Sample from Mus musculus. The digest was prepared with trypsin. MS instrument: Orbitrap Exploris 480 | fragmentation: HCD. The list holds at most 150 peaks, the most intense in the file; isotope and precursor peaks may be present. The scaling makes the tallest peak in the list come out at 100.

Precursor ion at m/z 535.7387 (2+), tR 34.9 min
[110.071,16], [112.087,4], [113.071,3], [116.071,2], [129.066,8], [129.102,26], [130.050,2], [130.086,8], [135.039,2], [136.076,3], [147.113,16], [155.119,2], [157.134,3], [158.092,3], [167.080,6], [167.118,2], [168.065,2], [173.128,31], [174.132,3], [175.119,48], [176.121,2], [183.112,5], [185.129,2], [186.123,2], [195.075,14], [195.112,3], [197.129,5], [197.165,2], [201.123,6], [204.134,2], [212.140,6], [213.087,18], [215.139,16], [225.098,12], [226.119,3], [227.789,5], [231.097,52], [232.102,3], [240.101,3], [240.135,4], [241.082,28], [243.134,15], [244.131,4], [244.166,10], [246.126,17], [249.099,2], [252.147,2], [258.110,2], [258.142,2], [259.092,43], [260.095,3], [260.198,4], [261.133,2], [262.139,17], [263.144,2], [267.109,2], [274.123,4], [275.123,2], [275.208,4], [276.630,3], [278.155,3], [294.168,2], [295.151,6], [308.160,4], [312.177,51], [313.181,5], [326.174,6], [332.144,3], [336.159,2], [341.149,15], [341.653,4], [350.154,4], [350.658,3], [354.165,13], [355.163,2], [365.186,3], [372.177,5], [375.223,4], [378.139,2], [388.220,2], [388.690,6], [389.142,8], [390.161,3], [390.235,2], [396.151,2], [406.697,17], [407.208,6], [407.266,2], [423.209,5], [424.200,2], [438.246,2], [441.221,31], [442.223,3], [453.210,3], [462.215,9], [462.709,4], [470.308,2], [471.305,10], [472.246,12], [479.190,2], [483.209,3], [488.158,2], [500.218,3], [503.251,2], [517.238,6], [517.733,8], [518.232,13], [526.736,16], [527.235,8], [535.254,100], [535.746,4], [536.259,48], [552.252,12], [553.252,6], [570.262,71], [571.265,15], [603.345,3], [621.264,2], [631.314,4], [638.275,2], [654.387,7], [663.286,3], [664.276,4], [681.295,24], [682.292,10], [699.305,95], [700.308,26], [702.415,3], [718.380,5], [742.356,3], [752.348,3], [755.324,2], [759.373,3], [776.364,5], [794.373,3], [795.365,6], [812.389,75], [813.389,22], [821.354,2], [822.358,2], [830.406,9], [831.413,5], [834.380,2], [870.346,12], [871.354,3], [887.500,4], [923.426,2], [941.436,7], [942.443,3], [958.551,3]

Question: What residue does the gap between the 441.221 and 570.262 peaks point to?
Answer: With a residue mass of 129.043, glutamate (E) matches the gap of 129.041.

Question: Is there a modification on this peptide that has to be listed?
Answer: No, none to report.

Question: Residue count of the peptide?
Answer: Peptide length = 8 residues.

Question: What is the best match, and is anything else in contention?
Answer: EELEEEHR (99%)

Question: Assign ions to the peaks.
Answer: 175.119 y_1, 312.177 y_2, 441.221 y_3, 570.262 y_4, 699.305 y_5, 350.154 y_5^2+, 812.389 y_6, 406.697 y_6^2+, 941.436 y_7, 259.092 b_2, 372.177 b_3, 158.092 y_1-NH3, 294.168 y_2-H2O, 295.151 y_2-NH3, 423.209 y_3-H2O, 552.252 y_4-H2O, 276.630 y_4-H2O^2+, 681.295 y_5-H2O, 341.149 y_5-H2O^2+, 794.373 y_6-H2O, 795.365 y_6-NH3, 923.426 y_7-H2O, 462.215 y_7-H2O^2+, 462.709 y_7-NH3^2+, 241.082 b_2-H2O, 354.165 b_3-H2O, 483.209 b_4-H2O, 231.097 a_2, 526.736 parent-H2O^2+, 215.139 int(EL-CO), 243.134 int(EL), 249.099 int(EH-H2O), 267.109 int(EH), 378.139 int(EEH-H2O), 396.151 int(EEH), 110.071 immonium H, 112.087 immonium R-NH3, 176.121 y_1 M+1, 232.102 a_2 M+1, 260.095 b_2 M+1, 313.181 y_2 M+1, 341.653 y_5-H2O^2+ M+1, 350.658 y_5^2+ M+1, 442.223 y_3 M+1, 527.235 parent-H2O^2+ M+1, 553.252 y_4-H2O M+1, 571.265 y_4 M+1, 682.292 y_5-H2O M+1, 700.308 y_5 M+1, 813.389 y_6 M+1, 942.443 y_7 M+1

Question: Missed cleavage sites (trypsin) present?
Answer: No missed cleavages.

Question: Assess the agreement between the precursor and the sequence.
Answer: Calculation gives m/z 535.7411, hence an error of -4.5 ppm.